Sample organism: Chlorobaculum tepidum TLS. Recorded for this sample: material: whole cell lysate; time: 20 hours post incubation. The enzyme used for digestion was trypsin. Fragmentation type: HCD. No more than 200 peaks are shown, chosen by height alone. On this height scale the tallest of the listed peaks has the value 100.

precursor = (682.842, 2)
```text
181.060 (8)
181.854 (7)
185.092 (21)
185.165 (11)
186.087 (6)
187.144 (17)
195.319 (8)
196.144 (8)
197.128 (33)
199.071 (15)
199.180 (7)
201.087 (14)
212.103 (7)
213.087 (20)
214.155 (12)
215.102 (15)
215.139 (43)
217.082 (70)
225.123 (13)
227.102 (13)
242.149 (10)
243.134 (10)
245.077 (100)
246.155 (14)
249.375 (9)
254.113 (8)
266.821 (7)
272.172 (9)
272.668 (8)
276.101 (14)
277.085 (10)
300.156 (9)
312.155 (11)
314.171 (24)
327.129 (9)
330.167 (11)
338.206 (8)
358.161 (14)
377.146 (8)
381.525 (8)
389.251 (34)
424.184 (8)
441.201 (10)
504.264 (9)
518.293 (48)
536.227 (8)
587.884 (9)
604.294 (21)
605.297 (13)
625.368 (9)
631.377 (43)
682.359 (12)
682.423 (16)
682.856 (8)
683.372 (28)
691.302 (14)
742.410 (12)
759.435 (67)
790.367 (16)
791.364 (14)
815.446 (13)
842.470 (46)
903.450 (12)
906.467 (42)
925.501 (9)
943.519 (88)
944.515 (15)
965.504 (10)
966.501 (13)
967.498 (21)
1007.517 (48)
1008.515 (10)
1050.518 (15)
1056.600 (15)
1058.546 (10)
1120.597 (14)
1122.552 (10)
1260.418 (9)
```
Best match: DELTM[+15.9949]QIETLR - secure
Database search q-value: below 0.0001; Protein match: tRNA modification GTPase MnmE (mnmE, Q8KAS1); Organism: Chlorobaculum tepidum
Fragment assignments: 389.251 = y3; 518.293 = y4; 631.377 = y5; 759.435 = y6; 906.467 = y7; 1007.517 = y8; 504.264 = y8^2; 1120.597 = y9; 245.077 = b2; 358.161 = b3; 742.410 = y6-NH3; 842.470 = y7-CH4SO; 943.519 = y8-CH4SO; 1056.600 = y9-CH4SO; 441.201 = b4-H2O; 217.082 = a2; 330.167 = a3; 377.146 = int. TM[+15.9949]Q; 944.515 = y8-CH4SO+i; 1008.515 = y8+i